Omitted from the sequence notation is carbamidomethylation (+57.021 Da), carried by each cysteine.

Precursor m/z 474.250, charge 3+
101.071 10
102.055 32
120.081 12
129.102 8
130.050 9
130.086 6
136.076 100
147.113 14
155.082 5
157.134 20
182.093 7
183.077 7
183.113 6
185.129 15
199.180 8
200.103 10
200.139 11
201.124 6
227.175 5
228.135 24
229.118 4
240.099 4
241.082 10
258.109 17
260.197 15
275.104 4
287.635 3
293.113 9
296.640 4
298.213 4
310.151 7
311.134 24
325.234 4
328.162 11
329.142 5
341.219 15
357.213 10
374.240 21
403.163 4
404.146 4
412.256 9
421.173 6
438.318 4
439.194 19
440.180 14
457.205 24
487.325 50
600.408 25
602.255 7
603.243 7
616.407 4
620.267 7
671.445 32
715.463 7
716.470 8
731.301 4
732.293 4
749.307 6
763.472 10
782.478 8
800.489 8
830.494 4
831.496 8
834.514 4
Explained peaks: [(147.113, "y1"), (260.197, "y2"), (374.240, "y3"), (487.325, "y4"), (600.408, "y5"), (671.445, "y6"), (800.489, "y7"), (200.103, "b2"), (328.162, "b3"), (457.205, "b4"), (620.267, "b5"), (749.307, "b6"), (129.102, "y1-H2O"), (130.086, "y1-NH3"), (357.213, "y3-NH3"), (782.478, "y7-H2O"), (182.093, "b2-H2O"), (183.077, "b2-NH3"), (310.151, "b3-H2O"), (311.134, "b3-NH3"), (439.194, "b4-H2O"), (440.180, "b4-NH3"), (602.255, "b5-H2O"), (603.243, "b5-NH3"), (731.301, "b6-H2O"), (101.071, "a1"), (157.134, "internal-AL-CO"), (185.129, "internal-AL"), (199.180, "internal-LL-CO"), (200.139, "internal-LN-CO"), (227.175, "internal-LL"), (228.135, "internal-LN"), (240.099, "internal-QE-H2O"), (258.109, "internal-QE"), (275.104, "internal-EY-H2O"), (293.113, "internal-EY"), (298.213, "internal-ALL"), (341.219, "internal-LLN"), (403.163, "internal-QEY-H2O"), (412.256, "internal-ALLN"), (421.173, "internal-QEY"), (102.055, "immonium E"), (136.076, "immonium Y")]
Rank 1: QAQEYEALLNIK selected as M+1
Confidence: high
Formula: C63H102N16O21
Monoisotopic mass: 1418.7405 Da
Backbone bonds with an ion: 10 of 11
From protein: Keratin, type I cytoskeletal 18 (KRT18, P05783)
Residues: 359-370
Organism: Homo sapiens
Order not fixed by the main ion series: Q1-A2

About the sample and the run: Organism of origin: Homo sapiens. Experimental condition: material: prostate tissue, formalin-fixed paraffin-embedded; method: Super-SILAC spike-in standard, SAX fractionation, Q Exactive; extract: whole cell protein extract, FASP digest. Proteolytic enzyme: trypsin. The method of fragmentation was HCD.